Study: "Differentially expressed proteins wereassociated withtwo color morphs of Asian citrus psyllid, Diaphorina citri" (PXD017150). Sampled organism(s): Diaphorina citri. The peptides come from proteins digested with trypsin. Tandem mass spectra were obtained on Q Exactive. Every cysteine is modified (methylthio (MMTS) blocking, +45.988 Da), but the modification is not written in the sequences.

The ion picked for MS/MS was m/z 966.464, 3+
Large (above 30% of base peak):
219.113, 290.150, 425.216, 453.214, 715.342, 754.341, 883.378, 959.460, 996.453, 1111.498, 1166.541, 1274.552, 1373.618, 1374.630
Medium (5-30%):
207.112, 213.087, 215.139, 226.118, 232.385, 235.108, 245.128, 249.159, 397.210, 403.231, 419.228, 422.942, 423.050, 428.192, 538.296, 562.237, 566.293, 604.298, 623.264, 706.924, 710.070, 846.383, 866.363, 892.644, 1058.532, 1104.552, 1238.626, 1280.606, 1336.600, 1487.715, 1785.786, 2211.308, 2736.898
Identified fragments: {"y(3)": 397.210, "y(6)": 754.341, "y(7)": 883.378, "y(8)": 996.453, "y(9)": 1111.498, "y(10)": 1274.552, "y(11)": 1373.618, "y(20)^2": 1166.541, "b(2)": 219.113, "b(3)": 290.150, "b(4)": 453.214, "b(5)": 566.293, "y(5)-NH3": 623.264, "y(7)-NH3": 866.363, "a(4)": 425.216, "AY-CO internal": 207.112, "PD internal": 213.087, "AY internal": 235.108, "y(11)+i": 1374.630}
Interpretation: AFAYIPDLGGFQMIVYDLENNESYK
Probability correct: 0.99
PTMs: none; Theoretical neutral mass: 2896.3629 Da; Share of listed intensity explained: 59%; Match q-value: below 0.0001; Measured neutral mass: 2896.370 Da; Order not shown by the fragments: A1-F2, P6-I14, N20-E22, S23-K25